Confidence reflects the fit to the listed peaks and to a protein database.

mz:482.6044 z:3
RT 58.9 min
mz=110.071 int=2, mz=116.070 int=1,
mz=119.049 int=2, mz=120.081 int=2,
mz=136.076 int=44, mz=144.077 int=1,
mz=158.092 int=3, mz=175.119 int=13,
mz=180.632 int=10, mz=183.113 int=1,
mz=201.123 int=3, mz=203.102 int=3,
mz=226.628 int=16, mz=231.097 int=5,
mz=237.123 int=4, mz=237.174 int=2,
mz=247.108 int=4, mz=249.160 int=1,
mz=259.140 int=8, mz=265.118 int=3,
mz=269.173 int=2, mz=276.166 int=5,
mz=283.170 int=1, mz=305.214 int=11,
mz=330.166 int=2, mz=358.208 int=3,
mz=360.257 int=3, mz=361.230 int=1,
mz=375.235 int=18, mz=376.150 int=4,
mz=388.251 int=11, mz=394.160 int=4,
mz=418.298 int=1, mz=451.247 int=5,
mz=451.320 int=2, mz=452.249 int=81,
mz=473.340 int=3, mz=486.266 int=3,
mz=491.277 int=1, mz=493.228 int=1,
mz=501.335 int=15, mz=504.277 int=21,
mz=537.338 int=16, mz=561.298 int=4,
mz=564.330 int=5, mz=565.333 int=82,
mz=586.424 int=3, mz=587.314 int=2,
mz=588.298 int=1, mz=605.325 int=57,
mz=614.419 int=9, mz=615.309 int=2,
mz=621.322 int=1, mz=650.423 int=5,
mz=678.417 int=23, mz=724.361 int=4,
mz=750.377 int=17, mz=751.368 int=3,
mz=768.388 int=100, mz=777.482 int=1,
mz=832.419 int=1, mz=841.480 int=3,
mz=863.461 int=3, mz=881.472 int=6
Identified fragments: imm(Y) at 136.076 | y1-NH3 at 158.092 | y1 at 175.119 | int VT-H2O at 183.113 | int VT at 201.123 | int TE-CO at 203.102 | int TE at 231.097 | int YT-CO at 237.123 | int YT-H2O at 247.108 | y2-NH3 at 259.140 | int YT at 265.118 | y2 at 276.166 | tag ion at 305.214 | int TEV at 330.166 | y3-NH3 at 358.208 | y3 at 375.235 | int YTE-H2O at 376.150 | int YTE at 394.160 | b1 at 452.249 | y4-H2O at 486.266 | int YTEV at 493.228 | b2-CH4SO at 501.335 | y4 at 504.277 | a2 at 537.338 | b2 at 565.333 | y5-H2O at 587.314 | y5-NH3 at 588.298 | y5 at 605.325 | b3-CH4SO at 614.419 | a3 at 650.423 | b3 at 678.417 | y6-H2O at 750.377 | y6-NH3 at 751.368 | y6 at 768.388 | b4-CH4SO at 777.482 | b4 at 841.480 | y7-H2O at 863.461 | y7 at 881.472
Proposed sequence: [TMTpro]-M[Oxidation]LLYTEVTR
Confidence in the match: 99%
Monoisotopic mass: 1444.7920 Da
Precursor error: -0.5 ppm
Bond coverage: 8 of 8
From protein: Rab GDP dissociation inhibitor alpha (Gdi1, P50398)
Observed mass: 1444.791 Da
Residues whose order the peaks leave open: none

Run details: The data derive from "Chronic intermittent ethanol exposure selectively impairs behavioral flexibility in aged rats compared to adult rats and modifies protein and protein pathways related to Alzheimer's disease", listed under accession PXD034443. Sample: Rattus norvegicus. Conditions of this sample: material: hippocampus; time: aged (70 weeks old at start); tmt mix: ethanol gavage and water gavage rats; fraction: 17. Protease for the digest: trypsin. Mass spectrometer: Q Exactive HF.